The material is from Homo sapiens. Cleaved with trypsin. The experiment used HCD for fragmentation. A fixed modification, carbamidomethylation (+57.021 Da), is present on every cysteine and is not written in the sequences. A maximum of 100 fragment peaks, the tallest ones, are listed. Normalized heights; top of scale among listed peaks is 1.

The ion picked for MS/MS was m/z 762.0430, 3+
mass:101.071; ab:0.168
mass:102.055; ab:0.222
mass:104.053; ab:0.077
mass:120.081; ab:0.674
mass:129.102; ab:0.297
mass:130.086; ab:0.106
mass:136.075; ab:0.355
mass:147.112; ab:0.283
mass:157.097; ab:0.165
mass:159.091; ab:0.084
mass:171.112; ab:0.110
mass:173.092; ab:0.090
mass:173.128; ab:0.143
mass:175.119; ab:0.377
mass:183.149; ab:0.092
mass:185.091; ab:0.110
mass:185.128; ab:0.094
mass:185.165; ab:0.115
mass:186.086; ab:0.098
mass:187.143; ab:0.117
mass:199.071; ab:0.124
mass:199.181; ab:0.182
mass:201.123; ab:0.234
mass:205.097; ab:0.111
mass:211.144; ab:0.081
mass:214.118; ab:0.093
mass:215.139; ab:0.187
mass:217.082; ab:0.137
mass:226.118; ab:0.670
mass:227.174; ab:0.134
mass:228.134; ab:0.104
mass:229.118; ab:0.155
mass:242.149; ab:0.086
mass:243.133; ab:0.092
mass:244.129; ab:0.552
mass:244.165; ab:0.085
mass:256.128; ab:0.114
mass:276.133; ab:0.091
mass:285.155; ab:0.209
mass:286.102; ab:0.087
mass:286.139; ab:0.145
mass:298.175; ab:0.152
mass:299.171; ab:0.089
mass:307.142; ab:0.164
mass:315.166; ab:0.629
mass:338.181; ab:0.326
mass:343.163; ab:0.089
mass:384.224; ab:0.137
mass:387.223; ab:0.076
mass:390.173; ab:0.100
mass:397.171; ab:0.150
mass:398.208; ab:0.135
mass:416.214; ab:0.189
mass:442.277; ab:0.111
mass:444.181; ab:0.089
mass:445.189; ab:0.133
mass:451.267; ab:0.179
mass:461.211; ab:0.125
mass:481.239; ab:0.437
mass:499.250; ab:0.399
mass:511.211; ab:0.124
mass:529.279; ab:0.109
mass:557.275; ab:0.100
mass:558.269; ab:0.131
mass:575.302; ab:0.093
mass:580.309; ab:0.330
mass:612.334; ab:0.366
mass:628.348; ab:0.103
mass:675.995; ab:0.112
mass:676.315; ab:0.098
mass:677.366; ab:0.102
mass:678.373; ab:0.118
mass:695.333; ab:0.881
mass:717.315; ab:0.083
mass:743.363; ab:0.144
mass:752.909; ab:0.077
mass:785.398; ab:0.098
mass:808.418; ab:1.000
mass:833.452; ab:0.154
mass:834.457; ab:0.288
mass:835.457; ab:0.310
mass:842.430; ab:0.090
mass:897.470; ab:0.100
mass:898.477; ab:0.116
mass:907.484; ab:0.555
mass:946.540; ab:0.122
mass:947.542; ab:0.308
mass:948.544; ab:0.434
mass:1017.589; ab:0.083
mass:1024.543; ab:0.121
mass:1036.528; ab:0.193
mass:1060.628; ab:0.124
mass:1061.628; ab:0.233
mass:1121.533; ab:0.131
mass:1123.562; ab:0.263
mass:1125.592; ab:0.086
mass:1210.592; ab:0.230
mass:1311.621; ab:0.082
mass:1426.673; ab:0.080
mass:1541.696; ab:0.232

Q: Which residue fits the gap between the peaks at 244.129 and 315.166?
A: With a residue mass of 71.037, alanine (A) matches the gap of 71.037.

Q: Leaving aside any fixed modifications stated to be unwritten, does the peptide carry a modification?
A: Yes, the peptide is modified: carbamylation on the N-terminus.

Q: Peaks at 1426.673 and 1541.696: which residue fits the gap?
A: The residue matching the gap of 115.023 is aspartate (D), residue mass 115.027.

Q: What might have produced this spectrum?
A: (+43.01)-SIATTLIDDTSSEVLDELYR
Probability correct: 0.99
Other contenders: none

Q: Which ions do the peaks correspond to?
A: 175.119 is y1 | 338.181 is y2 | 451.267 is y3 | 580.309 is y4 | 695.333 is y5 | 808.418 is y6 | 907.484 is y7 | 1036.528 is y8 | 1123.562 is y9 | 1210.592 is y10 | 1426.673 is y12 | 1541.696 is y13 | 244.129 is b2 | 315.166 is b3 | 416.214 is b4 | 226.118 is b2-H2O | 398.208 is b4-H2O | 499.250 is b5-H2O | 612.334 is b6-H2O | 173.092 is AT internal | 185.128 is IA internal | 187.143 is TL-CO internal | 199.071 is DT-H2O internal | 199.181 is LI-CO internal | 201.123 is ID-CO internal | 215.139 is TL internal | 217.082 is DT internal | 227.174 is LI internal | 229.118 is ID internal | 243.133 is EL internal | 387.223 is IATT internal | 445.189 is IDDT internal | 102.055 is imm. E | 136.075 is imm. Y

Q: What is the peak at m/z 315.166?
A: Assignment for m/z 315.166: b3, i.e. the first 3 residues (SIA), charge 1+.

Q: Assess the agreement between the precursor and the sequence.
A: The theoretical m/z is 762.0445, which gives an error of -2.0 ppm.